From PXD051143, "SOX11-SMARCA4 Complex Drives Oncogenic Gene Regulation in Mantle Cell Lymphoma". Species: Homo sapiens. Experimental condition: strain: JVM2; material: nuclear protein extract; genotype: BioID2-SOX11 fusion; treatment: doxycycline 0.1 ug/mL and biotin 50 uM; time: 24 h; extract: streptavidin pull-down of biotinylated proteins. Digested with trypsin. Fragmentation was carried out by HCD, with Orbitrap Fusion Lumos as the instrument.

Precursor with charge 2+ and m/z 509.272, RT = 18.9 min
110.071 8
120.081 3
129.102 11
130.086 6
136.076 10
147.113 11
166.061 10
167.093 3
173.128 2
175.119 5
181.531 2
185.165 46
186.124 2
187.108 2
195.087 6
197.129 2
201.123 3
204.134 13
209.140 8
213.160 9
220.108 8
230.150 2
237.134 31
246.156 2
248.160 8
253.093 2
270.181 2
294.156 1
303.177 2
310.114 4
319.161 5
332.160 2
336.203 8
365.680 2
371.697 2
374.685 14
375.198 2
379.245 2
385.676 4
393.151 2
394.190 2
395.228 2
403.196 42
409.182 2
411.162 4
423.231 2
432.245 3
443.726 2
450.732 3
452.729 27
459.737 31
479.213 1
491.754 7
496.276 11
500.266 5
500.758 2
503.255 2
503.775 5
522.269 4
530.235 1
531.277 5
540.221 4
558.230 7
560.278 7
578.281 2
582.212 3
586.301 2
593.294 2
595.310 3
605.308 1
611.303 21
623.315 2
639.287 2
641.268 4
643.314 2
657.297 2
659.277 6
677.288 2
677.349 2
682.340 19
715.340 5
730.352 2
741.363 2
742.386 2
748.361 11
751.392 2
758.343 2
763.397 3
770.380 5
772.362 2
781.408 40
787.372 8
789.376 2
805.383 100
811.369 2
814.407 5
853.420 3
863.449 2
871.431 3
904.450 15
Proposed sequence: VHVSYLDGK
Reliability: confident
Close rivals: none close
Formula: C46H72N12O14; Calculated monoisotopic mass: 1016.5291 Da; Intensity explained: 33%; Bonds covered: 8 of 8; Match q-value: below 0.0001; Protein match: TAF6-like RNA polymerase II p300/CBP-associated factor-associated factor 65 kDa subunit 6L (TAF6L, Q9Y6J9); Organism: Homo sapiens; Neutral mass: 1016.529 Da; Stretches of unproven order: none
Annotated peaks: 781.408 y7 | 459.737 y8²⁺ | 237.134 b2 | 682.340 y6 | 204.134 y2 | 147.113 y1 | 129.102 y1-H2O | 136.076 Y immonium | 110.071 H immonium | 336.203 b3 | 209.140 a2 | 130.086 y1-NH3 | 319.161 y3 | 500.266 precursor-H2O²⁺ | 814.407 b7 | 871.431 b8 | 432.245 y4 | 763.397 y7-H2O | 595.310 y5 | 450.732 y8-H2O²⁺ | 853.420 b8-H2O | 578.281 y5-NH3 | 186.124 y2-H2O | 187.108 y2-NH3 | 500.758 precursor-NH3²⁺ | 423.231 b4 | 586.301 b5 | 479.213 internal SYLD